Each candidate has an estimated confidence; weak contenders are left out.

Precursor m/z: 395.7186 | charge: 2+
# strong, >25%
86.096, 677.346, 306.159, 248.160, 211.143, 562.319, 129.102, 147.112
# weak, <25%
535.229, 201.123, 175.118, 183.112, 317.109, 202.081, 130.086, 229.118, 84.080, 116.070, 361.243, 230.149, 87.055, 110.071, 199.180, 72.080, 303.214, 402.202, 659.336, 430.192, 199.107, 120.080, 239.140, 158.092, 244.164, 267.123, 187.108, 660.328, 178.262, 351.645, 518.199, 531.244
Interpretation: LDSNITK
Match confidence: near certain, 98%
Also possible: none found
PTMs: none; Calculated monoisotopic mass: 789.4232 Da; Mass error: -0.7 ppm; Share of listed intensity explained: 61%; Bond coverage: 5 of 6; Observed mass: 789.423 Da; Stretches of unproven order: S3-N4
Identified fragments: {"84.080": "imm. K-17", "86.096": "imm. L/I", "87.055": "imm. N", "129.102": "y1-18", "130.086": "y1-17", "147.112": "y1", "201.123": "a2", "202.081": "internal-SN", "229.118": "b2", "230.149": "y2-18", "248.160": "y2", "317.109": "internal-DSN", "361.243": "y3", "430.192": "b4", "562.319": "y5", "659.336": "y6-18", "677.346": "y6"}

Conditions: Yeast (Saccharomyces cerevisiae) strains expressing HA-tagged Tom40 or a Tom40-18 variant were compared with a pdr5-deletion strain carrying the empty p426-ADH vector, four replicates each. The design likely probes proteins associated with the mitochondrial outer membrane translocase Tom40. The enzyme used for digestion was trypsin. Fragmentation = HCD.